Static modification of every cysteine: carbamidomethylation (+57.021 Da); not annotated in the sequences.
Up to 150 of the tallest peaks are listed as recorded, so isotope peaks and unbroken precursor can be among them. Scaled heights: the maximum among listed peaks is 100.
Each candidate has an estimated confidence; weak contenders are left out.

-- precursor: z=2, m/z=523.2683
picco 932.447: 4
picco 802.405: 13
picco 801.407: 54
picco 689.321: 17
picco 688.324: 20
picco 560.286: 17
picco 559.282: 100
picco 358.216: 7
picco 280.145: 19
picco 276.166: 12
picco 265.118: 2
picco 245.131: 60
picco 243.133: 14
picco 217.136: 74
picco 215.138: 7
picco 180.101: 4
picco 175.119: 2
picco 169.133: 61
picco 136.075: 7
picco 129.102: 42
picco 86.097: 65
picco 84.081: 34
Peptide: LMLEPGETR
Estimated confidence: very high
PTMs: none | Calculated monoisotopic mass: 1044.5274 Da | Mass error: -5.1 ppm | Explained intensity: 76% | Bonds covered: 6 of 8 | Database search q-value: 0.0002 | Measured neutral mass: 1044.522 Da | Residues the ladder does not order: P5-E7
Peak assignments: 86.097 L/I immonium, 175.119 y1, 215.138 LE-CO internal, 217.136 a2, 243.133 LE internal, 245.131 b2, 276.166 y2, 280.145 y5 2+, 358.216 b3, 559.282 y5, 560.286 y5 13C, 688.324 y6, 689.321 y6 13C, 801.407 y7, 802.405 y7 13C, 932.447 y8

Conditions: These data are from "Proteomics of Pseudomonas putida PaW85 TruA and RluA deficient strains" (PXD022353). The sample was prepared from Pseudomonas putida KT2440. Sample details: strain: PaW85 (KT2440 isogenic); material: whole cells; genotype: truA deletion; medium: M9 glucose + casamino acids; time: mid-log phase. The digest was prepared with trypsin. What were the spectra measured on? LTQ Orbitrap XL.